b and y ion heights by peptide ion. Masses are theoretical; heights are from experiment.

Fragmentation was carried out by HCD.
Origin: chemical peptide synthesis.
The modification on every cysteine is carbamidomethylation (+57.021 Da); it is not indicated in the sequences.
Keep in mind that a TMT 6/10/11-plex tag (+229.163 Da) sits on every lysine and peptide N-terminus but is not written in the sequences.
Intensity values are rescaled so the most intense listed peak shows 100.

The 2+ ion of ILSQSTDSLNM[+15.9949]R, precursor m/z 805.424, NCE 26
343.25 [67%] b1
456.34 [50%] b2
636.31 [100%] y5
974.54 [100%] b7
1154.51 [17%] y10
1267.59 [33%] y11

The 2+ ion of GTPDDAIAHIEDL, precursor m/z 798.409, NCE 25
388.24 [6%] b2
489.26 [4%] y4
554.29 [100%] b9(2+)
600.32 [5%] b4
610.83 [63%] b10(2+)
626.31 [17%] y5
675.35 [67%] b11(2+)
697.35 [14%] y6
715.35 [14%] b5
732.86 [67%] b12(2+)
786.38 [9%] b6
881.47 [6%] y8
899.47 [19%] b7
970.50 [41%] b8
996.50 [5%] y9
1107.56 [5%] b9

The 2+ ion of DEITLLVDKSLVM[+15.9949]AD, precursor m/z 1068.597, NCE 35
345.20 [39%] b1
352.12 [5%] y3
474.24 [83%] b2
587.32 [54%] b3
688.37 [53%] b4
743.45 [32%] b9(2+)
786.97 [92%] b10(2+)
801.46 [57%] b5
843.51 [100%] b11(2+)
893.04 [95%] b12(2+)
914.54 [55%] b6
966.56 [14%] b13(2+)
1002.08 [7%] b14(2+)
1008.56 [11%] y7
1013.61 [30%] b7
1123.59 [7%] y8
1128.64 [45%] b8
1222.66 [6%] y9
1335.74 [7%] y10
1485.89 [12%] b9

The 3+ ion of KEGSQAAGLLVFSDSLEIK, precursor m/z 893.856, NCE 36
358.74 [2%] b2(2+)
376.28 [26%] y1
430.77 [1%] b4(2+)
489.36 [18%] y2
494.80 [11%] b5(2+)
530.31 [15%] b6(2+)
565.83 [25%] b7(2+)
587.43 [2%] b1
594.34 [88%] b8(2+)
618.40 [16%] y3
650.88 [100%] b9(2+)
707.43 [72%] b10(2+)
716.47 [1%] b2
731.49 [7%] y4
756.96 [26%] b11(2+)
818.52 [17%] y5
830.50 [3%] b12(2+)
860.52 [2%] b4
874.01 [2%] b13(2+)
931.52 [5%] b14(2+)
933.55 [11%] y6
975.04 [4%] b15(2+)
988.58 [3%] b5
1020.58 [25%] y7
1059.62 [4%] b6
1096.10 [3%] b17(2+)
1130.66 [4%] b7
1167.65 [34%] y8
1187.68 [7%] b8
1266.71 [16%] y9
1300.76 [8%] b9
1379.80 [6%] y10
1413.85 [5%] b10
1512.92 [2%] b11
1549.90 [1%] y12

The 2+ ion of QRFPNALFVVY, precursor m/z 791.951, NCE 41
182.08 [10%] y1
281.15 [7%] y2
358.23 [6%] b1
436.75 [33%] b5(2+)
472.27 [71%] b6(2+)
514.33 [11%] b2
528.81 [100%] b7(2+)
602.35 [67%] b8(2+)
651.88 [8%] b9(2+)
661.40 [4%] b3
758.45 [2%] b4
872.49 [15%] b5
943.53 [36%] b6
1056.62 [39%] b7
1203.68 [22%] b8
1302.75 [4%] b9

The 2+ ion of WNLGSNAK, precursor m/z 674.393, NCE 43
376.28 [100%] y1
416.25 [55%] b1
447.31 [39%] y2
530.29 [76%] b2
561.36 [21%] y3
643.38 [23%] b3
648.39 [23%] y4
700.40 [24%] b4
705.41 [51%] y5
787.43 [12%] b5
818.49 [24%] y6
901.47 [23%] b6
932.54 [28%] y7
972.51 [14%] b7

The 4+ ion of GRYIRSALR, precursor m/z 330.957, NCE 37
175.12 [100%] y1
222.15 [51%] b2(2+)
287.19 [19%] b1
288.20 [42%] y2
292.52 [13%] b5(3+)
301.69 [7%] y5(2+)
303.68 [11%] b3(2+)
321.53 [4%] b6(3+)
345.21 [3%] b7(3+)
358.23 [21%] y6(2+)
359.24 [30%] y3
360.22 [10%] b4(2+)
439.76 [26%] y7(2+)
443.29 [3%] b2
446.27 [49%] y4
481.79 [2%] b6(2+)
517.31 [4%] b7(2+)
606.36 [3%] b3
719.44 [4%] b4

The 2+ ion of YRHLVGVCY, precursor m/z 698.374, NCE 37
182.08 [15%] y1
342.11 [49%] y2
393.23 [8%] b1
400.24 [31%] b4(2+)
449.78 [30%] b5(2+)
478.29 [100%] b6(2+)
527.82 [41%] b7(2+)
549.33 [37%] b2
607.84 [20%] b8(2+)
686.39 [16%] b3
799.48 [17%] b4
847.41 [9%] y7
898.55 [12%] b5
955.57 [42%] b6
1003.51 [14%] y8
1054.64 [17%] b7

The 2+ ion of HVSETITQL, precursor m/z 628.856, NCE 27
260.16 [39%] y2
361.21 [46%] y3
392.21 [51%] b5(2+)
448.76 [23%] b6(2+)
499.28 [54%] b7(2+)
563.31 [57%] b8(2+)
783.42 [46%] b5
896.50 [100%] b6
997.55 [61%] b7

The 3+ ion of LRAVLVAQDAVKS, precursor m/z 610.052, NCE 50
106.05 [5%] y1
250.18 [77%] b2(2+)
285.70 [40%] b3(2+)
335.23 [43%] b4(2+)
343.25 [28%] b1
391.78 [66%] b5(2+)
441.31 [40%] b6(2+)
463.31 [100%] y2
476.83 [17%] b7(2+)
499.36 [31%] b2
540.86 [11%] b8(2+)
562.38 [43%] y3
570.39 [14%] b3
598.37 [41%] b9(2+)
633.41 [34%] y4
669.46 [42%] b4
748.44 [14%] y5
782.54 [51%] b5
881.61 [19%] b6
952.65 [8%] b7
1195.74 [16%] b9

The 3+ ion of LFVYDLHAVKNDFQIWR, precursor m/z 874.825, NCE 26
175.12 [35%] y1
343.25 [48%] b1
361.20 [9%] y2
474.28 [8%] y3
490.32 [33%] b2
559.32 [19%] b7(2+)
589.39 [26%] b3
594.83 [16%] b8(2+)
644.37 [4%] b9(2+)
668.37 [9%] y8(2+)
717.91 [14%] y9(2+)
749.41 [71%] y5
753.42 [33%] y10(2+)
821.95 [26%] y11(2+)
867.48 [100%] b5
878.50 [100%] y12(2+)
880.02 [11%] b11(2+)
936.01 [13%] y13(2+)
937.53 [85%] b12(2+)
978.48 [15%] y7
980.57 [33%] b6
1017.54 [25%] y14(2+)
1067.08 [12%] y15(2+)
1075.10 [19%] b14(2+)
1117.62 [12%] b7
1131.64 [16%] b15(2+)
1140.61 [39%] y16(2+)
1188.66 [11%] b8
1224.68 [24%] b16(2+)
1335.74 [20%] y8
1434.81 [12%] y9
1505.84 [16%] y10

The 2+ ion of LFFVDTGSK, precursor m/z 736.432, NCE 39
343.25 [100%] b1
376.28 [24%] y1
463.31 [15%] y2
490.32 [69%] b2
520.33 [29%] y3
621.38 [83%] y4
637.39 [47%] b3
835.47 [26%] y6
851.49 [39%] b5
952.53 [5%] b6
982.54 [21%] y7
1009.56 [4%] b7
1096.59 [4%] b8
1129.61 [24%] y8

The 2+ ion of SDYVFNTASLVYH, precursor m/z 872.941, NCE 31
156.08 [100%] y1
317.20 [3%] b1
319.14 [80%] y2
418.21 [14%] y3
432.23 [17%] b2
531.29 [4%] y4
595.29 [12%] b3
618.32 [4%] y5
689.36 [1%] y6
694.36 [32%] b4
841.43 [20%] b5
955.47 [14%] b6
1051.52 [1%] y9
1056.52 [7%] b7
1127.56 [8%] b8
1214.59 [15%] b9
1327.67 [9%] b10
1426.74 [11%] b11
1589.80 [3%] b12

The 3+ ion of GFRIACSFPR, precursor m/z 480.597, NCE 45
175.12 [100%] y1
210.12 [6%] y3(2+)
272.17 [60%] y2
287.19 [51%] b1
295.68 [49%] b3(2+)
352.23 [8%] b4(2+)
387.74 [23%] b5(2+)
419.24 [20%] y3
434.26 [57%] b2
467.76 [22%] b6(2+)
503.77 [3%] y8(2+)
506.27 [43%] y4
511.28 [15%] b7(2+)
590.36 [3%] b3
666.30 [42%] y5
737.34 [66%] y6
774.48 [3%] b5
850.42 [35%] y7
934.51 [3%] b6